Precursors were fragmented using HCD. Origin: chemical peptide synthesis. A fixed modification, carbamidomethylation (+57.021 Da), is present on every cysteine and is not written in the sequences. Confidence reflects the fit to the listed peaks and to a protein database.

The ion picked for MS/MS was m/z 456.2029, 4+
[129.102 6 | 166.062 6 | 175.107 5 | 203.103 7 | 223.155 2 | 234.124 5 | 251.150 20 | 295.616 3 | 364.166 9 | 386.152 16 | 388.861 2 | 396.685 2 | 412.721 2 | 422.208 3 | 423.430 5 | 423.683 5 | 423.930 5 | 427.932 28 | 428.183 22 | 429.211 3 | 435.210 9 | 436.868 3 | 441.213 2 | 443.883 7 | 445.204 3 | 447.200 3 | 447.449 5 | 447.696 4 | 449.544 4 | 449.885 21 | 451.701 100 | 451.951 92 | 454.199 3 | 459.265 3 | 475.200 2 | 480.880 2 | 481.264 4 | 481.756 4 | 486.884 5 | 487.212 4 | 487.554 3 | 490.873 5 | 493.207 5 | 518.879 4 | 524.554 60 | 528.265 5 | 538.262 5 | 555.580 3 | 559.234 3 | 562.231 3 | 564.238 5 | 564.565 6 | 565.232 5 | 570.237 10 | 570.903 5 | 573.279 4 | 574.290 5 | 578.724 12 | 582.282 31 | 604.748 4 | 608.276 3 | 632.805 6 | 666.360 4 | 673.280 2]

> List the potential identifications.
* LHTGEKPYNCEECGK (confidence 0.99)

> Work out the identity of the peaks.
| m/z | ion |
|---|---|
| 129.102 | y1-H2O |
| 223.155 | a2 |
| 251.150 | b2 |
| 364.166 | y3 |
| 427.932 | y14++++ |
| 428.183 | y14++++ M+1 |
| 451.701 | p-H2O++++ |
| 451.951 | p-NH3++++ |
| 475.200 | y4-H2O |
| 486.884 | b12+++ |
| 490.873 | y12+++ |
| 493.207 | y4 |
| 524.554 | y13+++ |
| 538.262 | b5 |
| 559.234 | b14+++ |
| 570.237 | y14+++ |
| 578.724 | y9++ |
| 666.360 | b6 |